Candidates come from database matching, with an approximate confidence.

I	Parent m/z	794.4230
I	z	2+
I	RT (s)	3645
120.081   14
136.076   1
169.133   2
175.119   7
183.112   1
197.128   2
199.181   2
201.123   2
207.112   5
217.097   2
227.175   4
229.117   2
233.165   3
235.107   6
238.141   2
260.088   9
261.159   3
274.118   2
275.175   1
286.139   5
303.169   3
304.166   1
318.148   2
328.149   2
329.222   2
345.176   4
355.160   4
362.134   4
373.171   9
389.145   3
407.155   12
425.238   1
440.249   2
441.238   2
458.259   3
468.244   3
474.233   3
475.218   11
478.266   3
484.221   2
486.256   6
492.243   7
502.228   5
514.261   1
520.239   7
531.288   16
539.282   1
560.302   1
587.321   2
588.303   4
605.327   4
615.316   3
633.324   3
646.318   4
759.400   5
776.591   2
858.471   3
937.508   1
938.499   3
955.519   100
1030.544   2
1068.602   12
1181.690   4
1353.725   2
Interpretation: FSGDLLPVIDNLER (prob. 70%); or FSGDLLPVLDNLER (prob. 30%)
Peaks accounted for, assuming the first:
  955.519 y8
  531.288 y4
  120.081 immonium F
  407.155 b4
  1068.602 y9
  373.171 internal SGDL
  260.088 internal SGD
  520.239 b5
  175.119 y1
  492.243 a5
  235.107 b2
  207.112 a2
  502.228 b5-H2O
  286.139 internal GDL
  759.400 y6
  605.327 a6
  1181.690 y10
  646.318 y5
  227.175 internal LL
  389.145 b4-H2O
  938.499 y8-NH3
  615.316 b6-H2O
  858.471 y7
  478.266 y8^2+
  633.324 b6
  199.181 internal LL-CO
  274.118 b3-H2O
  197.128 internal PV
  169.133 internal PV-CO
  229.117 internal DL
  201.123 internal DL-CO
  1353.725 y12
  217.097 b2-H2O
  514.261 y4-NH3
  425.238 internal PVID
  304.166 y2
  539.282 internal PVIDN
  937.508 y8-H2O

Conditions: Enzyme: trypsin. Spectra were acquired by HCD fragmentation; the instrument was Q Exactive.